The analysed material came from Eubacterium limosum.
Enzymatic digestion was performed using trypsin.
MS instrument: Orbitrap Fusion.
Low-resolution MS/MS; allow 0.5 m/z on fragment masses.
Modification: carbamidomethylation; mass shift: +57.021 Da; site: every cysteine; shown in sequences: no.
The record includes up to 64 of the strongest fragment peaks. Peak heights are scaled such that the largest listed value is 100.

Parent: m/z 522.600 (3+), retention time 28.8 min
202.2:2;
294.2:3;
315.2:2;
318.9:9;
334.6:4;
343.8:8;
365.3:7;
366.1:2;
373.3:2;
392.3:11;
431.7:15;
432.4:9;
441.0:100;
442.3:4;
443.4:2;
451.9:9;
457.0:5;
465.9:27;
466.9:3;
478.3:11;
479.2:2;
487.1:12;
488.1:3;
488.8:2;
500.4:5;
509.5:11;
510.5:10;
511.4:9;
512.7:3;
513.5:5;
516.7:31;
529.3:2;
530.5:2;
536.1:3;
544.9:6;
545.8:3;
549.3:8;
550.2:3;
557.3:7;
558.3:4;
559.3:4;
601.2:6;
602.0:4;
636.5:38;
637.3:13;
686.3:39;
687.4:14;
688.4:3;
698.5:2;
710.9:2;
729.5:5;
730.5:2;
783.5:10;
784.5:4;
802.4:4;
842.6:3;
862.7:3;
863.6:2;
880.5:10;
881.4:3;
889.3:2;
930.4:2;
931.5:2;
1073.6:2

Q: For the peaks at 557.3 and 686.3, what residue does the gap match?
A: Here the gap is 129.0, a match for glutamate (E) with its residue mass of 129.0.

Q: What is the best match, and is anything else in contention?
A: KPSDEEPFSALAFK 0.99

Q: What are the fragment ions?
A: y2 = 294.2, y6++ = 318.9, b6++ = 343.8, y3 = 365.3, b7++ or y7++ = 392.3, y8-H2O++ = 431.7, y8++ = 441.0, b8++ = 465.9, y4 = 478.3, y4 M+1 = 479.2, b9++ = 509.5, precursor-H2O+++ = 516.7, b10++ = 544.9, y5 = 549.3, y5 M+1 = 550.2, b5 = 557.3, b11++ = 601.2, y6 = 636.5, y6 M+1 = 637.3, b6 = 686.3, b6 M+1 = 687.4, y7 = 783.5, y7 M+1 = 784.5, y8 = 880.5, y8 M+1 = 881.4, b8 = 930.4

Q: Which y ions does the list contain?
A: y2, y3, y4, y5, y6, y7 and y8.